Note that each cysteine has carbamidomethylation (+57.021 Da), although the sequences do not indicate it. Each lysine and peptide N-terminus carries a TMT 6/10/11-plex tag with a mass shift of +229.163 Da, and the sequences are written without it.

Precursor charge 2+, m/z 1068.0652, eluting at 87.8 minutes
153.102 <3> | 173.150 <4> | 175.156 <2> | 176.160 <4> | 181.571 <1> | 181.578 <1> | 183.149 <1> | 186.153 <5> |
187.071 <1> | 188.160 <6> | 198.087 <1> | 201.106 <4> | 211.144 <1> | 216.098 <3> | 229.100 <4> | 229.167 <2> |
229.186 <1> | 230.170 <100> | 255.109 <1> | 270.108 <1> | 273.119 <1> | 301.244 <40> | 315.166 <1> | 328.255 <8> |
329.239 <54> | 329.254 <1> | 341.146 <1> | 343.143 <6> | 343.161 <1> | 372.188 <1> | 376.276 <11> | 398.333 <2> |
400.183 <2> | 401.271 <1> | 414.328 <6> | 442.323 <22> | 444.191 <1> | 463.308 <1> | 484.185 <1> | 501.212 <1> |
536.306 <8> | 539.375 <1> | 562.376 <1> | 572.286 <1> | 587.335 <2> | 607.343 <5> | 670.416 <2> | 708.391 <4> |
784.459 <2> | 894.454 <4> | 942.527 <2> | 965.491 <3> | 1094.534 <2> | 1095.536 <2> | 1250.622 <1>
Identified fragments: 230.17 = tag ion; 329.24 = b1; 301.24 = a1; 442.32 = b2; 376.28 = y1; 536.31 = y2; 343.14 = PMN internal; 414.33 = a2; 607.34 = y3; 708.39 = y4; 229.10 = PM internal; 201.11 = PM-CO internal; 894.45 = y6; 216.10 = NT internal; 965.49 = y7; 1095.54 = y8 13C; 670.42 = b4; 1094.53 = y8; 784.46 = b5; 942.53 = b7; 501.21 = PMNTG internal; 539.38 = b3; 273.12 = NTG internal; 211.14 = LP internal; 444.19 = PMNT internal; 187.07 = GE internal; 255.11 = NTG-H2O internal; 1250.62 = y10; 183.15 = LP-CO internal; 372.19 = NTGV internal; 198.09 = NT-H2O internal
Best hit: VLPMNTGVEAGETACK
How sure: very strong
Mods: only the fixed ones
Elemental formula: C85[13C]8H157N21[15N]2O29S2
Precursor mass error: -0.4 ppm
Share of listed intensity explained: 84%
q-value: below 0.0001
Protein: Ornithine aminotransferase, mitochondrial (Oat, P29758)
Protein positions: 136-151
Measured neutral mass: 2134.116 Da

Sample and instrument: The sample was sourced from Mus musculus. Enzyme: trypsin. For these measurements the instrument was Orbitrap Eclipse and fragmentation was done by HCD.